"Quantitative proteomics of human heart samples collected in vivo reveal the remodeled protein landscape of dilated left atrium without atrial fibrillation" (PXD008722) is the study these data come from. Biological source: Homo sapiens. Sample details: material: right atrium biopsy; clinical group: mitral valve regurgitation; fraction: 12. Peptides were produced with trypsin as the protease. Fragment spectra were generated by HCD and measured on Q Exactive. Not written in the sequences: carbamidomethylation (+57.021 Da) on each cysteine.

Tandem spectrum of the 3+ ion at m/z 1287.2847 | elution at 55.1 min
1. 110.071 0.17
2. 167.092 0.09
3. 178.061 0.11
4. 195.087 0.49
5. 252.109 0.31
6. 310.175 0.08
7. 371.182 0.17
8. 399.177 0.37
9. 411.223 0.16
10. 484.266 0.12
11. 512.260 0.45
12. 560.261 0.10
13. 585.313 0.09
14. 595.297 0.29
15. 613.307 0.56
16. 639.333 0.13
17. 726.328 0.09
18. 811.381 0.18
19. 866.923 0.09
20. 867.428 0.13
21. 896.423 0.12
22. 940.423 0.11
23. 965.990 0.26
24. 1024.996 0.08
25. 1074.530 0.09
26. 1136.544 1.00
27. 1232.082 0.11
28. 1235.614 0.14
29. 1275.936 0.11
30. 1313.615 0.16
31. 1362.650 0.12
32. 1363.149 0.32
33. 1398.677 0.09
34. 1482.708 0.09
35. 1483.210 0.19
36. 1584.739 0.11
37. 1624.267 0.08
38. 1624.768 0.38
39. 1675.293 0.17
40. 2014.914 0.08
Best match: GHGFITPADGGPDIFLHISDVEGEYVPVEGDEVTYK [secure, 99%]
Formula: C175H255N41O58; Share of listed intensity explained: 78%; Bonds covered: 18 of 35; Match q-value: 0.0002; From protein: Calcium-regulated heat-stable protein 1 (CARHSP1, Q9Y2V2); Protein's organism: Homo sapiens; Residues the ladder does not order: G1-H2, P7-D9, G10-F15, L16-H17, S19-E22, G23-E24, P27-V28, G30-D31, E32-V33, Y35-K36
Fragment assignments:
310.175 → y2 +YK
411.223 → y3 +T
639.333 → y5 +EV
811.381 → y7 +GD
940.423 → y8 +E
1136.544 → y10 +PV
1235.614 → y11 +V
1398.677 → y12 +Y
1584.739 → y14 +GE
2014.914 → y18
1624.267 → y30^2
195.087 → b2 +GH
252.109 → b3 +G
399.177 → b4 +F
512.260 → b5 +I
613.307 → b6 +T
896.423 → b9 +PAD
1482.708 → b15
866.923 → b17^2 +LH
1362.650 → b26^2
560.261 → y10-NH3^2
595.297 → b6-H2O
167.092 → a2
371.182 → a4
484.266 → a5
585.313 → a6
110.071 → Imm-H
867.428 → b17^2 13C
1363.149 → b26^2 13C